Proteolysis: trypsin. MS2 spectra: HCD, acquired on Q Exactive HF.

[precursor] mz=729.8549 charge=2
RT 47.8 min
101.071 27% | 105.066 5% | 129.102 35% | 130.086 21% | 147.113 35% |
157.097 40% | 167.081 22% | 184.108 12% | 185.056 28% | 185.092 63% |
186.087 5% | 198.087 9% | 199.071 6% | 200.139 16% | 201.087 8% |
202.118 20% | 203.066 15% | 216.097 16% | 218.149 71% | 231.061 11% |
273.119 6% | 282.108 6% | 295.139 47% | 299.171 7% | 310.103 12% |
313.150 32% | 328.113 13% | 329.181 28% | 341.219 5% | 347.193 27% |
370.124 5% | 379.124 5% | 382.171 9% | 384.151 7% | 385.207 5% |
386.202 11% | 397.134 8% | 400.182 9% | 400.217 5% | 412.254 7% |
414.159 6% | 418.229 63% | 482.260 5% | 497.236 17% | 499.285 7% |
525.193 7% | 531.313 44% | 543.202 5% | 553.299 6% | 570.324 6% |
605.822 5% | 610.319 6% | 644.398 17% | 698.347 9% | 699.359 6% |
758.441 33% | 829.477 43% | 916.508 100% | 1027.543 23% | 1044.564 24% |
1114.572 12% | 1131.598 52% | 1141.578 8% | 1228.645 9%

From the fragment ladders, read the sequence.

The precursor, m/z 729.8549 with charge state 2+, has neutral mass 1457.695 Da.

y-ion series, C-terminus onward, starting at 19.018 (water plus a proton):
y1 147.113: +128.095 = K
y2 218.149: +71.036 = A
y3 347.193: +129.044 = E
y4 418.229: +71.036 = A
y5 531.313: +113.084 = L/I
y6 644.398: +113.085 = L/I
y7 758.441: +114.043 = N
y8 829.477: +71.036 = A
y9 916.508: +87.031 = S
y10 1044.564: +128.056 = Q
y11 1131.598: +87.034 = S
y12 1228.645: +97.047 = P
End of the y ladder to MH+: 230.06 = a mass that would fit D + D

Starting from a proton (1.007), the b series reads from the N-terminus:
b2 231.061: +230.054 = a mass that would fit D + D
b3 328.113: +97.052 = P
b5 543.202: +215.089 = a mass that would fit N + T, or Q + S

That gives [230.054]PSQSANLLAEAK; these steps do not settle the rest. Mass does not tell L from I, so L stands for either.

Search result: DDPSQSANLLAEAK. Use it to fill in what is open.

230.054: DD, 230.054 by calculation
Its calculated mass is 1457.700 Da, and the precursor gives 1457.695.

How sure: 0.99
Assignments:
y(1)	147.11
y(2)	218.15
y(3)	347.19
y(4)	418.23
y(5)	531.31
y(6)	644.40
y(7)	758.44
y(8)	829.48
y(9)	916.51
y(10)	1044.56
y(11)	1131.60
y(12)	1228.65
b(2)	231.06
b(3)	328.11
b(5)	543.20
y(1)-H2O	129.10
y(1)-NH3	130.09
y(2)-H2O	200.14
y(3)-H2O	329.18
y(4)-H2O	400.22
y(10)-NH3	1027.54
y(11)-NH3	1114.57
y(12)-H2O++	605.82
b(3)-H2O	310.10
b(4)-H2O	397.13
b(5)-H2O	525.19
a(2)	203.07
internal-PS-CO	157.10
internal-PS-H2O	167.08
internal-PS	185.09
internal-AN	186.09
internal-SQ-H2O	198.09
internal-AE	201.09
internal-SQ	216.10
internal-SAN	273.12
internal-PSQ-H2O	295.14
internal-ANL	299.17
internal-PSQ	313.15
internal-NLL	341.22
internal-LAEA	385.21
internal-SANL	386.20
internal-PSQS	400.18
internal-ANLL	412.25
Q immonium	101.07